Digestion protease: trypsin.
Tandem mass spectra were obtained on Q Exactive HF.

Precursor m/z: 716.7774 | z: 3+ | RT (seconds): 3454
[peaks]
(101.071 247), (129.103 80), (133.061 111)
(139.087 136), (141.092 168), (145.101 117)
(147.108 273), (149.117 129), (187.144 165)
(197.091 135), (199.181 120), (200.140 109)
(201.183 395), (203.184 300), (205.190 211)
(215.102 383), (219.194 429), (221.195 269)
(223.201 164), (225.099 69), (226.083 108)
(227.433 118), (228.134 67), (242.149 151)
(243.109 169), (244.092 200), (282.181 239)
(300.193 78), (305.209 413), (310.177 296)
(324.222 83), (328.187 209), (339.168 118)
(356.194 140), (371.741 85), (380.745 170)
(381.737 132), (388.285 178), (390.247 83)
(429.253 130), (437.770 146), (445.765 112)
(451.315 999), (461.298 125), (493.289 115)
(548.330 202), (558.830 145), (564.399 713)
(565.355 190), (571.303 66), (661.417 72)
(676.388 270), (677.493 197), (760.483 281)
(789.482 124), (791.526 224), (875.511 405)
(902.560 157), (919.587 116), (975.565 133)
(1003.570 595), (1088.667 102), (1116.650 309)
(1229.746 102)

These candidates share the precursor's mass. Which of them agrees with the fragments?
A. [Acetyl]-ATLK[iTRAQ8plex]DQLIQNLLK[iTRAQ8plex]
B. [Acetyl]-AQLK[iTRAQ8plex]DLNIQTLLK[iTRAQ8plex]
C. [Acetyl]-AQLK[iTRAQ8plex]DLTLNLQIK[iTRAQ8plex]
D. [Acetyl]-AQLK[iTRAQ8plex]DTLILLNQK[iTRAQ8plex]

[Acetyl]-ATLK[iTRAQ8plex]DQLIQNLLK[iTRAQ8plex], candidate A.

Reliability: 0.99
Peak annotations:
y1 451.32
y2 564.40
b6 1003.57
whole tag 305.21
b5 875.51
b2 215.10
b7 1116.65
b3-H2O 310.18
b4 760.48
K[iTRAQ8plex]DQ internal 676.39
imm(Q) 101.07
y4 791.53
b3 328.19
K[iTRAQ8plex]D internal 548.33
DQ internal 244.09
y3 677.49
b4^2+ 380.75
QN internal 243.11
y5-NH3 902.56
QL internal 242.15
b7^2+ 558.83
IQN internal 356.19
b2-H2O 197.09
b5-H2O^2+ 429.25
y5 919.59
b6-H2O^2+ 493.29
NL-CO internal 200.14
b8 1229.75
b4-H2O^2+ 371.74
a3 300.19
LK[iTRAQ8plex]D internal 661.42
NL internal 228.13